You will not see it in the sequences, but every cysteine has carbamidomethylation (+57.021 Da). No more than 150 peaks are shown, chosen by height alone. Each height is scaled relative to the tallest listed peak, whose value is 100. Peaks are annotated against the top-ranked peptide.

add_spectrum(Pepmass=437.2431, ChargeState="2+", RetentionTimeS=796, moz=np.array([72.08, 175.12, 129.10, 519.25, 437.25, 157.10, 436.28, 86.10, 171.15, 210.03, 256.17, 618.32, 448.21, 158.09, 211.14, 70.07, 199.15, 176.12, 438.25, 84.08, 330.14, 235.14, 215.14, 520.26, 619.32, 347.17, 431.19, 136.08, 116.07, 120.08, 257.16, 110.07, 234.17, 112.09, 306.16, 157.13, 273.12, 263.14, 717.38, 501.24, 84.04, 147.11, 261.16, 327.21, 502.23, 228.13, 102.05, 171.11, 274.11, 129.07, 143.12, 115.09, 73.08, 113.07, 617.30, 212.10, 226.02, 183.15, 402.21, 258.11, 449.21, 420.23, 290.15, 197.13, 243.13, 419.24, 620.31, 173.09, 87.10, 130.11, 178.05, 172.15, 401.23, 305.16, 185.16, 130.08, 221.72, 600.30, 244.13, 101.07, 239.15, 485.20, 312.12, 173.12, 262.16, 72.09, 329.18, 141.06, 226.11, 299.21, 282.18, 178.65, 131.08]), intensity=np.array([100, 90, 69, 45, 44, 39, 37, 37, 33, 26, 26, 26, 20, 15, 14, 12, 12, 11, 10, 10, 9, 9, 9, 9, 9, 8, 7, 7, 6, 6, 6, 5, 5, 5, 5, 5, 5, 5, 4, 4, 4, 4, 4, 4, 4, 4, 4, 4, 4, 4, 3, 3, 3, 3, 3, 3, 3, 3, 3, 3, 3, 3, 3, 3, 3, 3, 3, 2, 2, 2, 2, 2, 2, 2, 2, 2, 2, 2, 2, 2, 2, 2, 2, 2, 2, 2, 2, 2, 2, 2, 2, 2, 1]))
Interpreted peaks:
y1: 175.12
y2: 290.15
y3: 347.17
y4: 448.21
y5: 519.25
y6: 618.32
y7: 717.38
b2: 157.10
b3: 256.17
y1-NH3: 158.09
y2-NH3: 273.12
y3-NH3: 330.14
y4-NH3: 431.19
y5-H2O: 501.24
y5-NH3: 502.23
a2: 129.10
int. VV-CO: 171.15
int. AT: 173.09
int. VV: 199.15
int. VATG: 329.18
V immonium: 72.08
R-NH3 immonium: 112.09
V immonium 13C: 73.08
a2 13C: 130.11
int. VV-CO 13C: 172.15
y1 13C: 176.12
y5 13C: 520.26
y6 13C: 619.32
Putative peptide: GVVVATGDR
Estimated confidence: very high
Mods: none; Theoretical neutral mass: 872.4716 Da; Bond coverage: 7 of 8; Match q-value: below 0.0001; Protein match: Sodium/potassium-transporting ATPase subunit alpha-3 (Atp1a3, Q6PIC6); Position in protein: 246-254; Organism: Mus musculus; Order taken from the database: G1-V2

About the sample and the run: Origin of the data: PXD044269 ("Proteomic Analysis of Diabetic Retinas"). The biological material was derived from Mus musculus. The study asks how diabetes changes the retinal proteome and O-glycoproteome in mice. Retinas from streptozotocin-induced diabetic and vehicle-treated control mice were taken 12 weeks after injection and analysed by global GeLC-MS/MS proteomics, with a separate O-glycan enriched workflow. Sample details: strain: C57BL/6J; material: retina; extract: global proteome (no glycan enrichment). Protease: trypsin. Tandem mass spectra were obtained on LTQ Orbitrap Velos by means of HCD fragmentation.